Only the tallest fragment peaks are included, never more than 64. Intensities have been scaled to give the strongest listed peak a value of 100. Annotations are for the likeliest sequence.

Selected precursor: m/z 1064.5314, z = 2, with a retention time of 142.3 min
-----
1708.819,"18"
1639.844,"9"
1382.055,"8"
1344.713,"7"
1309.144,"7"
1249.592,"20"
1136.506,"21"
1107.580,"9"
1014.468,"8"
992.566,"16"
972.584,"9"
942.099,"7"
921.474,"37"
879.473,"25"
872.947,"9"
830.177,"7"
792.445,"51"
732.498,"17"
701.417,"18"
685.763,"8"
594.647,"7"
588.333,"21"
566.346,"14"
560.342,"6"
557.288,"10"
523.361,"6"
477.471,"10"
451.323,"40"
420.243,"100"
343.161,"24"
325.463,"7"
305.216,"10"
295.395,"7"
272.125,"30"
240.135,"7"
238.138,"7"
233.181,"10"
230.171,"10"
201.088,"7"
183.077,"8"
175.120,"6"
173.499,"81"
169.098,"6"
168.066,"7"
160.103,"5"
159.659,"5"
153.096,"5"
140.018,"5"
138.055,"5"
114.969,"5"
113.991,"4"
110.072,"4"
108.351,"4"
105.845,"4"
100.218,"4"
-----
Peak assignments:
451.323 → y1 +K[TMTpro]
566.346 → y2 +D
792.445 → y4 +PE
879.473 → y5 +S
992.566 → y6 +L
1107.580 → y7 +D
1708.819 → y12
420.243 → b1 +[TMTpro]-D
588.333 → b3 +PA
701.417 → b4 +L
1136.506 → b7 +C[Carbamidomethyl]C[Carbamidomethyl]D
1249.592 → b8 +L
560.342 → a3
169.098 → int. PA
305.216 → tag ion
Call: [TMTpro]-DPALC[Carbamidomethyl]C[Carbamidomethyl]DLSPEDK[TMTpro]
Confidence in the match: 99%
Alternative assignments: none
Formula: C77[13C]14H148N18[15N]4O31S2
Error: +0.4 ppm
Cleavages seen: 9 of 12
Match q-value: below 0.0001
Measured neutral mass: 2127.048 Da

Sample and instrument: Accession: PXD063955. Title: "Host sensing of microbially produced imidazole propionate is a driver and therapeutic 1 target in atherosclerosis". The analysed material came from Mus musculus. The sample was digested using trypsin. Mass spectrometer Orbitrap Fusion, fragmentation HCD.